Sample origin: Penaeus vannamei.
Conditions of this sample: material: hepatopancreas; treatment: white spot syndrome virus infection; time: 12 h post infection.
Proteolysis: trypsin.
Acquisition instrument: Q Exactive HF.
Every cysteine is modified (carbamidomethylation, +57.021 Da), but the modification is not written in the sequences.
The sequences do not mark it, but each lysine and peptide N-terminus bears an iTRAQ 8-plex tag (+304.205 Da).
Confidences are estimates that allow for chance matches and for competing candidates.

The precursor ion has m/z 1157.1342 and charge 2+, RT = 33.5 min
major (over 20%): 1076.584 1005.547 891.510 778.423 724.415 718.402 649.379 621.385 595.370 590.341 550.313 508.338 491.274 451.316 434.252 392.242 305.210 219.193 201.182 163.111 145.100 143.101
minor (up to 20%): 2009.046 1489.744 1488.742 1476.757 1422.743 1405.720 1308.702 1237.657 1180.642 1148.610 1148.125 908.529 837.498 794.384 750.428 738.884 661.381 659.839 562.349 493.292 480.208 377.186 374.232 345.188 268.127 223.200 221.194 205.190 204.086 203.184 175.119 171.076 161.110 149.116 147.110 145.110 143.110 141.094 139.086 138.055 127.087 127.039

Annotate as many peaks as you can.
m/z 451.32: y_1
m/z 508.34: y_2
m/z 595.37: y_3
m/z 724.42: y_4
m/z 837.50: y_5
m/z 908.53: y_6
m/z 1180.64: y_9
m/z 1237.66: y_10
m/z 1308.70: y_11
m/z 1422.74: y_12
m/z 392.24: b_1
m/z 493.29: b_2
m/z 550.31: b_3
m/z 649.38: b_4
m/z 778.42: b_5
m/z 891.51: b_6
m/z 1005.55: b_7
m/z 1076.58: b_8
m/z 1405.72: b_12
m/z 1476.76: b_13
m/z 621.39: a_4
m/z 750.43: a_5
m/z 1148.13: precursor-H2O^2
m/z 1148.61: precursor-NH3^2
m/z 305.21: tag ion

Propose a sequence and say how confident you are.
STGVEINAGGTNALESGK
Probability: 0.99

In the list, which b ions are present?
b1, b2, b3, b4, b5, b6, b7, b8, b12 and b13.

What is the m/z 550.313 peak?
Peak at m/z 550.313, assigned b_3: the first 3 residues (STG), charge 1+.

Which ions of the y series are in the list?
y1, y2, y3, y4, y5, y6, y9, y10, y11 and y12.

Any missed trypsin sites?
Missed cleavages: none.